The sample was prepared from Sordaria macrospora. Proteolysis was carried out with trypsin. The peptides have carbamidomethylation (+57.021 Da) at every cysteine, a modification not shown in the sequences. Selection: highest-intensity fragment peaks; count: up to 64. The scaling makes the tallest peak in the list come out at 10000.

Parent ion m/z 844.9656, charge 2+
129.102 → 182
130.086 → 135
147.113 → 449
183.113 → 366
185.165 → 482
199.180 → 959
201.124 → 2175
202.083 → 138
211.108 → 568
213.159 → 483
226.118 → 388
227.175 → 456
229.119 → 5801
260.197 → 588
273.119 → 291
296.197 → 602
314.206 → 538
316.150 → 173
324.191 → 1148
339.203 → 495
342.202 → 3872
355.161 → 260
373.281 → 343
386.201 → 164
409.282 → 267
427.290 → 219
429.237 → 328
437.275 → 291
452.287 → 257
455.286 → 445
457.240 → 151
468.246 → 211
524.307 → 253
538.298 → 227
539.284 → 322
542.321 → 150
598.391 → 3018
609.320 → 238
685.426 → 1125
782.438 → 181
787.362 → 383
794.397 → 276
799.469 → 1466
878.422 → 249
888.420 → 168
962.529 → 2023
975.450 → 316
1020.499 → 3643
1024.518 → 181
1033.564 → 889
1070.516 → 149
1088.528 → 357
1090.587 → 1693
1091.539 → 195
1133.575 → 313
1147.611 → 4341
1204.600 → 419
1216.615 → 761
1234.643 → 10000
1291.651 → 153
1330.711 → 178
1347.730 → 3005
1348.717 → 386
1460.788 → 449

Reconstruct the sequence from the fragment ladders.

The 2+ precursor ion, m/z 844.9656, has neutral mass 1687.917 Da.

y series | from C-terminus | start H2O + H+ (19.018):
y1 147.113: +128.095 = K
y2 260.197: +113.084 = L/I
y3 373.281: +113.084 = L/I
y5 598.391: +225.110 = perhaps P + Q (order unknown)
y6 685.426: +87.035 = S
y7 799.469: +114.043 = N
y8 962.529: +163.060 = Y
y9 1033.564: +71.035 = A
y10 1090.587: +57.023 = G
y11 1147.611: +57.024 = G
y12 1234.643: +87.032 = S
y13 1347.730: +113.087 = L/I
Beyond the last y ion, up to the whole peptide (MH+): 341.19 = a gap (residues unknown)

With a proton (1.007) as the starting point, the b ladder from the N-terminus reads:
b2 229.119: +228.112 = perhaps D + L/I, or E + V, or M + P (order unknown)
b3 342.202: +113.083 = L/I
b4 455.286: +113.084 = L/I
b5 542.321: +87.035 = S
b 1091.539: +549.218 = a gap (residues unknown)

The steps fix [228.112]LLSGGAYNS[225.110]LLK, where a mass stands for residues that they leave open. I and L are not distinguished.

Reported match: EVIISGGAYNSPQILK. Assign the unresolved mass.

The gap of 228.112 is EV, calculated 228.111.
The gap of 225.110 is PQ, calculated 225.111.
The peptide's calculated mass is 1687.914 Da.

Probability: 0.99
Marked peaks: 129.10 is y1-H2O, 130.09 is y1-NH3, 147.11 is y1, 185.17 is VI-CO internal, 199.18 is II-CO internal, 201.12 is a2, 202.08 is NS internal, 211.11 is b2-H2O, 213.16 is VI internal, 226.12 is PQ internal, 227.18 is II internal, 229.12 is b2, 260.20 is y2, 273.12 is SGGA internal, 314.21 is a3, 324.19 is b3-H2O, 339.20 is PQI internal, 342.20 is b3, 373.28 is y3, 427.29 is a4, 437.28 is b4-H2O, 452.29 is PQIL internal, 455.29 is b4, 524.31 is b5-H2O, 542.32 is b5, 598.39 is y5, 685.43 is y6, 782.44 is y7-NH3, 799.47 is y7, 962.53 is y8, 1033.56 is y9, 1090.59 is y10, 1091.54 is b11, 1147.61 is y11, 1234.64 is y12, 1330.71 is y13-NH3, 1347.73 is y13